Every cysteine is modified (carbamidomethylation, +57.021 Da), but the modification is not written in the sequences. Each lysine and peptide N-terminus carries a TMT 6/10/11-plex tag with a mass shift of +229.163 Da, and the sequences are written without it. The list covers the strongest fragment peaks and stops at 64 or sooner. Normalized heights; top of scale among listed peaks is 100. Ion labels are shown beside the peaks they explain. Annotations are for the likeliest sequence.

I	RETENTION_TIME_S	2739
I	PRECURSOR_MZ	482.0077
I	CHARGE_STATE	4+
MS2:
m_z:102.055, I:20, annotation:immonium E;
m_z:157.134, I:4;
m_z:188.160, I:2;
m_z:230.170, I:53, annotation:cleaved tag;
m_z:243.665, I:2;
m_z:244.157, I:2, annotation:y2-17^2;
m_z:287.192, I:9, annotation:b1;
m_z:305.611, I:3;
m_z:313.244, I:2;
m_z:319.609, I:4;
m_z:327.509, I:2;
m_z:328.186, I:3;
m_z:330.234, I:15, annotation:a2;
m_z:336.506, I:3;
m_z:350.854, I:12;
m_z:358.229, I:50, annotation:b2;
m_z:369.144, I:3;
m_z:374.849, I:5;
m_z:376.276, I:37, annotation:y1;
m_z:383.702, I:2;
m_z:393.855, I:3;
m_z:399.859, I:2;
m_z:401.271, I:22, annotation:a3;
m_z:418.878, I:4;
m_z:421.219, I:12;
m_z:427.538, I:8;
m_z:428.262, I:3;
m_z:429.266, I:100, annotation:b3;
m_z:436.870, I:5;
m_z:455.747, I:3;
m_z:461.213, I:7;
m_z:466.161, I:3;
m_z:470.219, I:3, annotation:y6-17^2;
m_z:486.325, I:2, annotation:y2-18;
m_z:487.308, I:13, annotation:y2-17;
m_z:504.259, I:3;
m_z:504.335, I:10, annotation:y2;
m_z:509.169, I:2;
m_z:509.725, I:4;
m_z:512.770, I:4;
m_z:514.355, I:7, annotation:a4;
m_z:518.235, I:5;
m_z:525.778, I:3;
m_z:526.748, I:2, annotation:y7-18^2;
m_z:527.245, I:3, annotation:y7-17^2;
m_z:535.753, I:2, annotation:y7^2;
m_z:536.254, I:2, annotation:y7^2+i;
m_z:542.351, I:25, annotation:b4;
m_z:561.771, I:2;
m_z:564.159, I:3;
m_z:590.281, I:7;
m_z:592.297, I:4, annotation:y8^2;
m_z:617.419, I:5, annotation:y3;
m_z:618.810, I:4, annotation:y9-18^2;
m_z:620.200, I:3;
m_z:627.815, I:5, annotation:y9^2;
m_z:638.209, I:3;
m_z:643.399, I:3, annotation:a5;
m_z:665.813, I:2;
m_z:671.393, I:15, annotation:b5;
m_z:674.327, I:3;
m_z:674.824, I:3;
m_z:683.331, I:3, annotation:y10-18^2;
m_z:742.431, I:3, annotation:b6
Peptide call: GAAIEALNDGELQK + a calcium ion in place of two protons (+37.947 Da) (site open) - 0.90
Source protein: Hsc70-interacting protein (St13, Q99L47)
Protein positions: 118-131
Species: Mus musculus

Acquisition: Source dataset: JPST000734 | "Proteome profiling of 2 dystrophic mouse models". Species of origin: Mus musculus. Experimental condition: strain: C57BL/6 background; material: tibialis anterior muscle; health: mixed: healthy and Duchenne muscular dystrophy models; multiplexed genotypes: wild type, mdx, mdx52 (3 mice each); fraction: IEF fraction 28. Protein digestion was performed with trypsin. The fragmentation method was HCD, and the measurements were made on Q Exactive.